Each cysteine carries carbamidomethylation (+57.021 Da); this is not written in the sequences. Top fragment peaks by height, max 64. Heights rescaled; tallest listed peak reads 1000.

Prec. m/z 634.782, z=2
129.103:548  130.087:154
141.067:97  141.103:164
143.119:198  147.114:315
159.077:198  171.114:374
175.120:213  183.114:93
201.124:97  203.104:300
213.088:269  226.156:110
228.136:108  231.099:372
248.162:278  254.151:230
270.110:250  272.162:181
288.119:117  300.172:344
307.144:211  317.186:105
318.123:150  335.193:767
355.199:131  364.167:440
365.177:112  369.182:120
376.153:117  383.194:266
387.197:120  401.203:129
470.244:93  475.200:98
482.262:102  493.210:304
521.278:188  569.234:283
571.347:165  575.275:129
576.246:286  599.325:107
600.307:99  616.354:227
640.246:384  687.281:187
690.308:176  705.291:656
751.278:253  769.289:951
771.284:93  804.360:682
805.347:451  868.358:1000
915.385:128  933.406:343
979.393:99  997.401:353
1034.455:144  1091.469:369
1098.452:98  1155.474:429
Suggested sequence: LGTEVEM[+15.9949]EGCK - near certain, 99%
Matched intensity: 70% | Bond coverage: 10 of 10 | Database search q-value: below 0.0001 | Precursor neutral mass: 1267.549 Da | Stretches of unproven order: none
Ion assignments:
- 129.103: y1-18
- 130.087: y1-17
- 141.067: internal-GT-18
- 143.119: a2
- 147.114: y1
- 159.077: internal-GT
- 171.114: b2
- 203.104: internal-TE-28
- 213.088: internal-TE-18
- 231.099: internal-TE
- 254.151: b3-18
- 270.110: internal-GTE-18
- 272.162: b3
- 288.119: internal-GTE
- 307.144: y2
- 364.167: y3
- 376.153: internal-VEM[+15.9949]
- 383.194: b4-18
- 401.203: b4
- 475.200: y4-18
- 482.262: b5-18
- 493.210: y4
- 569.234: y10-18(2+)
- 576.246: y5-64
- 640.246: y5
- 705.291: y6-64
- 751.278: y6-18
- 769.289: y6
- 804.360: y7-64
- 868.358: y7
- 933.406: y8-64
- 979.393: y8-18
- 997.401: y8
- 1034.455: y9-64
- 1091.469: y10-64
- 1098.452: y9
- 1155.474: y10

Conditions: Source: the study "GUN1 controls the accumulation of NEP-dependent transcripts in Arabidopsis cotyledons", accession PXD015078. The sample derives from Arabidopsis thaliana. Sample conditions: strain: Col-0; genotype: wild type; material: seedlings (cotyledons); treatment: lincomycin; time: 6 days after sowing; extract: soluble protein fraction. The proteins were cleaved with trypsin. MS instrument: Q Exactive.